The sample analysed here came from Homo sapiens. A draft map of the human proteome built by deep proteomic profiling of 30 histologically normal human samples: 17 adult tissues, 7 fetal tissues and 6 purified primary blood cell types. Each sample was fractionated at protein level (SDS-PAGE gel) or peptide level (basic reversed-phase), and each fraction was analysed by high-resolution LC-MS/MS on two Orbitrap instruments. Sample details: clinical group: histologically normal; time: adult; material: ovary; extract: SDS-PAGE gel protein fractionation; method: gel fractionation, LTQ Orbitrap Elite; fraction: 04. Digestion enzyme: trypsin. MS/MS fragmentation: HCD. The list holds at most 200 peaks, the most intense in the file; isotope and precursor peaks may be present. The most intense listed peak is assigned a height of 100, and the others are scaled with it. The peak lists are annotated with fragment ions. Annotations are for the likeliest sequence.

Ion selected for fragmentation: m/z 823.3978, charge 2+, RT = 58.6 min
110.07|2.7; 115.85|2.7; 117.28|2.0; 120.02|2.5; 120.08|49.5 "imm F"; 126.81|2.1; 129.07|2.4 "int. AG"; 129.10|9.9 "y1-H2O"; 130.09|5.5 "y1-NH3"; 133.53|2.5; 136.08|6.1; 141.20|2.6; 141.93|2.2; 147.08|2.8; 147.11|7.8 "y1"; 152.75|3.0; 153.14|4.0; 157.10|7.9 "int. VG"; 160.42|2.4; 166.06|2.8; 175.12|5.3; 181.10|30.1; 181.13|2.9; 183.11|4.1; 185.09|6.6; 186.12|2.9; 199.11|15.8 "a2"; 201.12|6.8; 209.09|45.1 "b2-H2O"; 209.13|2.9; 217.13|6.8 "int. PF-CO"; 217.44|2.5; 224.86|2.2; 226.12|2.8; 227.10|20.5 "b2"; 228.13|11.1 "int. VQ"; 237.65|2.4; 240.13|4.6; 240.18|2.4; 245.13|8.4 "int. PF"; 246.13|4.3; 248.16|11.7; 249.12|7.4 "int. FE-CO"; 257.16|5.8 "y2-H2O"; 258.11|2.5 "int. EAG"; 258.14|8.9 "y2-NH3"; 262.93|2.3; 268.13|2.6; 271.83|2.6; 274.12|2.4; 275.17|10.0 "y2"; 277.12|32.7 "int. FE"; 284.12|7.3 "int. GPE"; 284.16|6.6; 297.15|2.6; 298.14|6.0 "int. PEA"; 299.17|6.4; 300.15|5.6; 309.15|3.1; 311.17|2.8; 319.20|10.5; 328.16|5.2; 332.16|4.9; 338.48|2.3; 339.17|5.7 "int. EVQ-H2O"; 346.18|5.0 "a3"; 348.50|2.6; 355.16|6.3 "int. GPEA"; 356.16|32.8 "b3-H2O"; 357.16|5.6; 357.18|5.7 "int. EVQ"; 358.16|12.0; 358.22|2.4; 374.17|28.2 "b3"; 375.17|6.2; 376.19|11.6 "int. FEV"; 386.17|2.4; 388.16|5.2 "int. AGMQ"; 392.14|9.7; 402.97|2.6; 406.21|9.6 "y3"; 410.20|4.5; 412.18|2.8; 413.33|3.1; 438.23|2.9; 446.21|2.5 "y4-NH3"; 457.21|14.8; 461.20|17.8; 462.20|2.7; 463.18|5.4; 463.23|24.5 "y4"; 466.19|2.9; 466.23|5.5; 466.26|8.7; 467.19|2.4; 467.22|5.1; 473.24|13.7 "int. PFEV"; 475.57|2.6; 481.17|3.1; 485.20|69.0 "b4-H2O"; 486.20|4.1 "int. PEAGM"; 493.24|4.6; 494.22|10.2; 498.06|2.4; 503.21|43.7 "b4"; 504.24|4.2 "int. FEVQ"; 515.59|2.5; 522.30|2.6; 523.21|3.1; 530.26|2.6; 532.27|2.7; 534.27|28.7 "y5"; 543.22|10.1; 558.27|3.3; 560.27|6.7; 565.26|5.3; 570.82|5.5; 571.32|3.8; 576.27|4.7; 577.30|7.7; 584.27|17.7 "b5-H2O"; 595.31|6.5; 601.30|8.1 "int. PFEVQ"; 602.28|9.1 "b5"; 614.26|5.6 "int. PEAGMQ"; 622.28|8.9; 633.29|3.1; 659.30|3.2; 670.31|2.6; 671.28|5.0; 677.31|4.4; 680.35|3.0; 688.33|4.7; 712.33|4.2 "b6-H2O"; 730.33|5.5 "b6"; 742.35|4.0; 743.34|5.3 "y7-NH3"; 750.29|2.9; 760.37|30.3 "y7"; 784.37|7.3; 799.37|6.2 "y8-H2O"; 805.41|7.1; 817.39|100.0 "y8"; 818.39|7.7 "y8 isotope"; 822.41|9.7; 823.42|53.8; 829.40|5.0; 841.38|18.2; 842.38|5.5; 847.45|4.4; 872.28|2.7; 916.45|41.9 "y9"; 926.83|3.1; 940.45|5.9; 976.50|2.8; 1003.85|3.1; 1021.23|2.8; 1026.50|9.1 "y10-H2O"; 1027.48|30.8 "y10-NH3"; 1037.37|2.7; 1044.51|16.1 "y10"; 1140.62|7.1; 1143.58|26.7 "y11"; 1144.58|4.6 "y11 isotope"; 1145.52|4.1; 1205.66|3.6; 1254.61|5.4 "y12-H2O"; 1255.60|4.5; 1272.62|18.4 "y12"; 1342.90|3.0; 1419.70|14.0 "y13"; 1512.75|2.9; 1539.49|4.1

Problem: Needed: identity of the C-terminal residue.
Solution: It is lysine (K).

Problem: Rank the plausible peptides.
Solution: [+42.0106]-SPFEVQVGPEAGMQK [99%]